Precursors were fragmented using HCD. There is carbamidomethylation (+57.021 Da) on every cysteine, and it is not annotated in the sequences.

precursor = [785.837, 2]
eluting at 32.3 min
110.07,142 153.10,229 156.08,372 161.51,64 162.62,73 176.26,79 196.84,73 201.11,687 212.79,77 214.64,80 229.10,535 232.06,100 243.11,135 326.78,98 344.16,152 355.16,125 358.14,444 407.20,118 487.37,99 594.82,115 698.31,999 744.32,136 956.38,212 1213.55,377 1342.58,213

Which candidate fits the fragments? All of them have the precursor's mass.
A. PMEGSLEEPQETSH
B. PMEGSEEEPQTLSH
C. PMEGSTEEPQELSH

A, sequence PMEGSLEEPQETSH. Match counts for b and y ions: 10 for A, 6 for B and 6 for C.

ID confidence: confident
Annotated peaks: [(110.07, "immonium H"), (156.08, "y1"), (201.11, "a2"), (229.10, "b2"), (243.11, "y2"), (344.16, "y3"), (355.16, "int. EPQ"), (358.14, "b3"), (698.31, "y6"), (744.32, "b7"), (956.38, "y8"), (1213.55, "y11"), (1342.58, "y12")]